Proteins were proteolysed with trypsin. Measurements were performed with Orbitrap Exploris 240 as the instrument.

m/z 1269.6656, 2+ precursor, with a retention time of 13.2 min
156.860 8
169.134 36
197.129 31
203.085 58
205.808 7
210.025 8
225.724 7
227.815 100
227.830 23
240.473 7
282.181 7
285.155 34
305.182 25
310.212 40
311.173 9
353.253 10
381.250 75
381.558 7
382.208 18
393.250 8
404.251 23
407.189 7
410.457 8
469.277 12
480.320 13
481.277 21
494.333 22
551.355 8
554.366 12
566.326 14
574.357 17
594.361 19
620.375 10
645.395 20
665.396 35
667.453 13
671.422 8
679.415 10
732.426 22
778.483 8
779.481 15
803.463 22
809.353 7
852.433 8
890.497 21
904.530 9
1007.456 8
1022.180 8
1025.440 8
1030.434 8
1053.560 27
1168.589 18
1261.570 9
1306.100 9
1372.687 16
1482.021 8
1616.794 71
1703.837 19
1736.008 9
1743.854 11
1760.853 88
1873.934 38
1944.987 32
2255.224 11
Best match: VGQPVLAIGSPFGFDYSASAGIVSAK
Confidence: firm, 99%
Formula: C117H180N28O35; Calculated mass: 2537.3166 Da; Mass error: +0.0 ppm; Intensity explained: 63%; Bond coverage: 18 of 25; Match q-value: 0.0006; Precursor neutral mass: 2537.317 Da; Order taken from the database: V1-Q3, P11-F12, G13-F14, G21-I22, S24-K26
Assignments: 169.134 is internal-PV-CO, 197.129 is internal-PV, 285.155 is b3, 305.182 is y3, 310.212 is internal-PVL, 381.250 is internal-PVLA, 382.208 is b4, 404.251 is y4, 481.277 is b5, 494.333 is internal-PVLAI, 551.355 is internal-PVLAIG, 574.357 is y6, 594.361 is b6, 645.395 is y7, 665.396 is b7, 732.426 is y8, 778.483 is b8, 803.463 is y9, 890.497 is y10, 904.530 is b10-H2O, 1053.560 is y11, 1168.589 is y12, 1372.687 is y14, 1616.794 is y16, 1703.837 is y17, 1760.853 is y18, 1873.934 is y19, 1944.987 is y20